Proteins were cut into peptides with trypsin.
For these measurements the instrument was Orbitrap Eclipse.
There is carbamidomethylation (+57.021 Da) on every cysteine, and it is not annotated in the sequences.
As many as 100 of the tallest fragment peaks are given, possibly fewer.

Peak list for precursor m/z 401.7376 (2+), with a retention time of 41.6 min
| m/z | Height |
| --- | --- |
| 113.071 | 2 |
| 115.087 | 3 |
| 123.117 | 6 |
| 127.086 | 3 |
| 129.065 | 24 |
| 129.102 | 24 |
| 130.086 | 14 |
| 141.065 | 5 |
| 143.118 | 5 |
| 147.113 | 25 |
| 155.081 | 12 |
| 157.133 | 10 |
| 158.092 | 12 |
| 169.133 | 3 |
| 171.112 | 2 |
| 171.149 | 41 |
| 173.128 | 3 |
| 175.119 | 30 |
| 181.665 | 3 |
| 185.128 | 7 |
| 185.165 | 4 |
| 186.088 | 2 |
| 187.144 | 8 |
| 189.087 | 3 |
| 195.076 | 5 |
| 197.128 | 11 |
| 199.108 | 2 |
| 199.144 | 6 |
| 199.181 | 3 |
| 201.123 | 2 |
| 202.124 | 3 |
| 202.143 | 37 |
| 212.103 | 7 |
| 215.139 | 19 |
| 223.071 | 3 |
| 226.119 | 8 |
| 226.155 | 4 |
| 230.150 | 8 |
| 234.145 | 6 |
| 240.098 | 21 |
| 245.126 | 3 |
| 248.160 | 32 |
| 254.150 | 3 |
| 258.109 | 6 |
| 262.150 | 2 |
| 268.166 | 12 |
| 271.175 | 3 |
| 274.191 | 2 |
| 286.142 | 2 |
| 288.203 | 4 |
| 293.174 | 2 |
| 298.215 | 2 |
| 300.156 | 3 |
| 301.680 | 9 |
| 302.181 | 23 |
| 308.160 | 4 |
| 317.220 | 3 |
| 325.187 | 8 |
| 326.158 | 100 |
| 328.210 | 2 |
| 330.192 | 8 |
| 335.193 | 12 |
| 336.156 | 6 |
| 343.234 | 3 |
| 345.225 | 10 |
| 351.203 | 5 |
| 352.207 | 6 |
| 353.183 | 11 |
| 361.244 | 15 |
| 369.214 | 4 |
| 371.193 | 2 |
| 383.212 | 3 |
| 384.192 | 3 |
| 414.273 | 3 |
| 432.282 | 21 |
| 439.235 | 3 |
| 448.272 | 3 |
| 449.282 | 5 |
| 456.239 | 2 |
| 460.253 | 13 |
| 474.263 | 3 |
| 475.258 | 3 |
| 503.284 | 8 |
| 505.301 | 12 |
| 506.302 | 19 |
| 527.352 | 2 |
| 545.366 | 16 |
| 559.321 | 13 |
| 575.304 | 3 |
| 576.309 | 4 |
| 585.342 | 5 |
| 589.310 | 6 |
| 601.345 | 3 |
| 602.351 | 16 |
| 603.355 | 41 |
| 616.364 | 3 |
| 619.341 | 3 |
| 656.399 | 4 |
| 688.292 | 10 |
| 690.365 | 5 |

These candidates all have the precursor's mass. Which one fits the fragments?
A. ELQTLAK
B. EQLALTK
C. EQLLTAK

Answer: B (EQLALTK).

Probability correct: 99%
Labelled peaks: 129.102 [y1-H2O+] | 130.086 [y1-NH3+] | 147.113 [y1+] | 230.150 [y2-H2O+] | 240.098 [b2-H2O+] | 248.160 [y2+] | 258.109 [b2+] | 328.210 [y6-H2O++] | 343.234 [y3-H2O+] | 353.183 [b3-H2O+] | 361.244 [y3+] | 371.193 [b3+] | 414.273 [y4-H2O+] | 432.282 [y4+] | 527.352 [y5-H2O+] | 545.366 [y5+] | 656.399 [y6-NH3+]